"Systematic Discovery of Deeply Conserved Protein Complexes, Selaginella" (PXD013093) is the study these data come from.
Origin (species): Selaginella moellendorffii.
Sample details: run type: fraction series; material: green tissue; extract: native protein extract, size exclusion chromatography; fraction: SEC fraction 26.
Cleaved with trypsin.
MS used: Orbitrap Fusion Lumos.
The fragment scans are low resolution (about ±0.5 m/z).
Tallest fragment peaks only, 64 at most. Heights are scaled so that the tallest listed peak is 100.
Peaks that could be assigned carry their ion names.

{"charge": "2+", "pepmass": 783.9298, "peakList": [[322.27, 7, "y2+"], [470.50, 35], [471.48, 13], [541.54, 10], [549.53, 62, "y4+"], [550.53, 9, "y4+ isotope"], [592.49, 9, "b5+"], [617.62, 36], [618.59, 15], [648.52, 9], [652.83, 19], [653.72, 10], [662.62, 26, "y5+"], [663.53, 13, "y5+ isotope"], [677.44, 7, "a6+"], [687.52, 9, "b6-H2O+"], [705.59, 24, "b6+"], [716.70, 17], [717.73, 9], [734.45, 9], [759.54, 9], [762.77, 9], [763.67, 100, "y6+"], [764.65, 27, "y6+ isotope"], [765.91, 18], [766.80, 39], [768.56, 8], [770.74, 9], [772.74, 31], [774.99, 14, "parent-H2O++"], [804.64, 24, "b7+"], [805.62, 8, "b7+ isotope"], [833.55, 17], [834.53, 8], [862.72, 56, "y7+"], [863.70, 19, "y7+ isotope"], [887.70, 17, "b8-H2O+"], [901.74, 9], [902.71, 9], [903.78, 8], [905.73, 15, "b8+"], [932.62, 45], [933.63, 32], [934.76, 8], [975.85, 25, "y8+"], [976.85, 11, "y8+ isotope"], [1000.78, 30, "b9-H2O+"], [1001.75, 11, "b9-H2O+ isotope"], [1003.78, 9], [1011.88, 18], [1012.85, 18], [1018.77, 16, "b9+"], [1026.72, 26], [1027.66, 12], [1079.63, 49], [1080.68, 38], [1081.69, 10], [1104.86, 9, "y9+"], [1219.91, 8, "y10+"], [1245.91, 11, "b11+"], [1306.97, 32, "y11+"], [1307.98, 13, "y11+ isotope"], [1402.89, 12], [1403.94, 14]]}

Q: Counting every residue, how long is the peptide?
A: Residue count: 13.

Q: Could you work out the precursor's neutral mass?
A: 1565.845 Da. Working: subtract the proton mass 1.00728 from the m/z, then multiply by 2.

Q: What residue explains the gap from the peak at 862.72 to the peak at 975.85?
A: The residue matching the gap of 113.13 is leucine or isoleucine (L/I), residue mass 113.08.

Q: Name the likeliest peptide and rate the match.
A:
* FLSDELVTINLFR 99%

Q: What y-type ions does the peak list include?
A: y2, y4, y5, y6, y7, y8, y9, y10 and y11.